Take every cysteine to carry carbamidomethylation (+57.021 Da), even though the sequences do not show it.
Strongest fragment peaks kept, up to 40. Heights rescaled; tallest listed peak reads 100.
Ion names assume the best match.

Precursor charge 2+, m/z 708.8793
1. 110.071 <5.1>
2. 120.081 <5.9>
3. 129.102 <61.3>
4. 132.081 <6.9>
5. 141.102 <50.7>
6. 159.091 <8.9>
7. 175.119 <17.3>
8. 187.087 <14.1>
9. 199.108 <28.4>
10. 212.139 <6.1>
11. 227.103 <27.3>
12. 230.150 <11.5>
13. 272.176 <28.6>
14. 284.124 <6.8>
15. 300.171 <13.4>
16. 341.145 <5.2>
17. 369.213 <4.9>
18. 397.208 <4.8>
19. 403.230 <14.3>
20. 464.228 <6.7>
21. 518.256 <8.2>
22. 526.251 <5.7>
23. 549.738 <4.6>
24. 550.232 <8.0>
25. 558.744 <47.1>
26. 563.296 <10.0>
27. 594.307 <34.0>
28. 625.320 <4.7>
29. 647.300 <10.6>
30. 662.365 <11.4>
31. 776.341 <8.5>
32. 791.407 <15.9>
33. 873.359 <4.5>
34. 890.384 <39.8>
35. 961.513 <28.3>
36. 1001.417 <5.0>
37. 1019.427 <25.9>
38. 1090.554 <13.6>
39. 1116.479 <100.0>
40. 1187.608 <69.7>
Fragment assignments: y1 at 175.119, y4 at 464.228, y5 at 563.296, y6 at 662.365, y7 at 791.407, y9 at 961.513, y10 at 1090.554, y11 at 1187.608, y11 2+ at 594.307, b2 at 230.150, b2-H2O at 212.139, int(PEG) at 284.124, int(PEGL) at 397.208, int(PEGLE) at 526.251, int(PEGLEV) at 625.320
Best hit: TKPEGLEVVMTGR
Certainty: 0.99
Alternative assignments: none
Mass error: -0.1 ppm
Explained intensity: 31%
Cleavages seen: 8 of 12
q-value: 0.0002
Taxon: Dehalobacter restrictus
Neutral mass: 1415.744 Da
Residues the ladder does not order: T1-K2, G5-L6, M10-G12
Probably mixed in: LWPENEEDVER (2+, m/z 708.33): b2 at 300.171, y3 at 403.230, y4 at 518.256, y5 at 647.300, y6 at 776.341, y7 at 890.384, y8 at 1019.427, y9 at 1116.479

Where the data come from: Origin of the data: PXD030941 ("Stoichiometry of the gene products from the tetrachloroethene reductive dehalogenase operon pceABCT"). Species of origin: Dehalobacter restrictus. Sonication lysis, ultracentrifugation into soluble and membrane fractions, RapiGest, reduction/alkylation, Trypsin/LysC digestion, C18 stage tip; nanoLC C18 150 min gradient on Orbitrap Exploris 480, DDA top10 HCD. The protease used was trypsin. Instrument and fragmentation method: Orbitrap Exploris 480, HCD.